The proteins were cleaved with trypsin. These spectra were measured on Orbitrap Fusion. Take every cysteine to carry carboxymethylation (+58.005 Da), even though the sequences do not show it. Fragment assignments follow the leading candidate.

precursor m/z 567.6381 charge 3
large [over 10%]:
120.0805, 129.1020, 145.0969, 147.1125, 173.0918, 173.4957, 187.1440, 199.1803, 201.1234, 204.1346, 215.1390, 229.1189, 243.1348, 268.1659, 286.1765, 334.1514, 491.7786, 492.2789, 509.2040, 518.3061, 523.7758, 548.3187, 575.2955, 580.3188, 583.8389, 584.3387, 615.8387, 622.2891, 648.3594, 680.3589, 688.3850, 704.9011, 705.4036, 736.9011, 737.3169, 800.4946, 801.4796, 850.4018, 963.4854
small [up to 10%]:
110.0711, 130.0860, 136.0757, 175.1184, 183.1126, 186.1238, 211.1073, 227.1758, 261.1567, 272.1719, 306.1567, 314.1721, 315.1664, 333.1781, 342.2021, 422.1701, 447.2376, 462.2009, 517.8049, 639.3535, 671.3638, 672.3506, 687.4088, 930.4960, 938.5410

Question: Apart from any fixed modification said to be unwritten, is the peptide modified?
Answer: Yes, it has oxidation on M10.

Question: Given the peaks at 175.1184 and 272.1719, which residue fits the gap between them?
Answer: The residue mass of proline (P) is 97.0528, which matches the gap of 97.0535.

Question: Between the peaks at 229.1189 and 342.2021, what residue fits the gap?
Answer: For a gap of 113.0832, the match is leucine or isoleucine (L/I), with residue mass 113.0841.

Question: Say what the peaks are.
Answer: {"y1": 175.1184, "y2": 272.1719, "y9²⁺": 523.7758, "y10²⁺": 580.3188, "y11²⁺": 615.8387, "y12²⁺": 680.3589, "y13²⁺": 736.9011, "b2": 229.1189, "b3": 342.2021, "y9-CH4SO²⁺": 491.7786, "y10-CH4SO²⁺": 548.3187, "y11-CH4SO²⁺": 583.8389, "y12-CH4SO²⁺": 648.3594, "y13-CH4SO²⁺": 704.9011, "b2-H2O": 211.1073, "a2": 201.1234, "y9-CH4SO²⁺ iso1": 492.2789, "y11-CH4SO²⁺ iso1": 584.3387, "y13-CH4SO²⁺ iso1": 705.4036}

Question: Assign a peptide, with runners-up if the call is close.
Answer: EVLEALGEVM(+15.99)VSRPR (confidence 99%)

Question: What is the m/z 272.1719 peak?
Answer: The ion y2 accounts for m/z 272.1719: the last 2 residues (PR), charge 1+.

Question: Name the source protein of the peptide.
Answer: ATP-binding cassette sub-family F member 1 (ABCF1, Q8NE71), residues 830 to 844.

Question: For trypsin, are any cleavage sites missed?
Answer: None were missed.